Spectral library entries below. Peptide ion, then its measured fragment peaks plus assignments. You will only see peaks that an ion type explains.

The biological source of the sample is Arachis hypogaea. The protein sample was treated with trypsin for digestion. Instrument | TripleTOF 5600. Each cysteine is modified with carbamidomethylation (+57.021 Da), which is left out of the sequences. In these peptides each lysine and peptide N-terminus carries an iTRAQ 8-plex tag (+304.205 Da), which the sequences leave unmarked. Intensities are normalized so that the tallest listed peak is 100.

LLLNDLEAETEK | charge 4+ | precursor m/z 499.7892
102.055, 21.8 (immonium E)
305.214, 36.0 (intact tag)
390.303, 12.8 (a_1)
418.301, 100.0 (b_1)
451.318, 79.6 (y_1)
531.386, 65.5 (b_2)
580.360, 19.5 (y_2)
681.398, 16.4 (y_3)
792.434, 11.6 (y_4-H2O)
873.532, 31.2 (b_5)
Estimated confidence: high, 99%

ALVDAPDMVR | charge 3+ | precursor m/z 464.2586
158.091, 6.4 (y_1-NH3)
175.118, 19.4 (y_1)
185.091, 8.2 (int(PD-CO))
187.107, 2.1 (int(VD-CO))
203.119, 8.4 (y_3 2+)
213.086, 31.2 (int(PD))
215.102, 8.9 (int(VD))
219.079, 5.2 (int(DM-CO))
231.117, 3.4 (int(MV))
247.074, 4.2 (int(DM))
257.162, 6.6 (y_2-NH3)
274.183, 2.7 (y_2)
284.126, 5.3 (int(DAP))
305.212, 10.7 (intact tag)
344.128, 12.5 (int(PDM))
348.252, 6.9 (a_1)
376.249, 100.0 (b_1)
405.228, 33.4 (y_3)
461.334, 15.7 (a_2)
489.333, 40.0 (b_2)
503.237, 3.4 (y_4-NH3)
520.255, 19.9 (y_4)
588.396, 4.2 (b_3)
600.284, 5.9 (y_5-NH3)
617.308, 37.3 (y_5)
688.348, 15.3 (y_6)
703.430, 20.2 (b_4)
785.356, 2.5 (y_7-H2O)
803.364, 9.9 (y_7)
902.443, 2.6 (y_8)
Estimated confidence: high, 99%